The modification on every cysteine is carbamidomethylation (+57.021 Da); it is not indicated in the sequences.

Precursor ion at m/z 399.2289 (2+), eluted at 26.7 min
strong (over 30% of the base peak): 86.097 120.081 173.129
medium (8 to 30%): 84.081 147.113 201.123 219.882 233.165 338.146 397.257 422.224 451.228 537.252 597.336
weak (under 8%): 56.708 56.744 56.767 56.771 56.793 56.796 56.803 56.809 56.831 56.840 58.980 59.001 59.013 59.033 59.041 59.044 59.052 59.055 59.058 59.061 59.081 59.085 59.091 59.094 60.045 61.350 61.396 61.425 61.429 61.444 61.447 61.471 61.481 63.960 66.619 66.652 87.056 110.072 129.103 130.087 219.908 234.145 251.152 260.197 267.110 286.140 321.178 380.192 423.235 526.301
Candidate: SLAEHLK
Posterior probability: 99%
Precursor mass error: -1.3 ppm; Matched intensity: 57%; Bonds covered: 5 of 6; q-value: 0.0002; Protein match: Protein Obscurin (Obsc, A8DYP0); Organism: Drosophila melanogaster; Order taken from the database: S1-L2
Peak labels:
- y1, 147.113
- y2, 260.197
- y3, 397.257
- y4, 526.301
- y5, 597.336
- b2, 201.123
- y1-H2O, 129.103
- y1-NH3, 130.087
- a1, 60.045
- a2, 173.129
- int(HL), 251.152
- int(EH), 267.110
- int(AEH), 338.146
- int(EHL), 380.192
- int(LAEH), 451.228
- immonium K-NH3, 84.081
- immonium L/I, 86.097
- immonium H, 110.072

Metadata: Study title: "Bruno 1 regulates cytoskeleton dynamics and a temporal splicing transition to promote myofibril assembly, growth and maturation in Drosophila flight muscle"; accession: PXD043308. Sample source (organism): Drosophila melanogaster. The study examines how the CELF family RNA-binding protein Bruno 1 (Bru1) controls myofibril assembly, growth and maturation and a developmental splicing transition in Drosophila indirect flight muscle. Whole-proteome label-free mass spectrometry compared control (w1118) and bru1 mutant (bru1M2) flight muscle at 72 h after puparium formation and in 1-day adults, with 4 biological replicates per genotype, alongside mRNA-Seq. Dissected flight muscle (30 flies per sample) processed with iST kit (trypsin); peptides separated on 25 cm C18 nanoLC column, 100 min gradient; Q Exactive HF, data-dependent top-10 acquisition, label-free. Sample details: material: flight muscle. Peptides were produced with trypsin as the protease. Tandem mass spectra were obtained on Q Exactive HF by means of HCD fragmentation.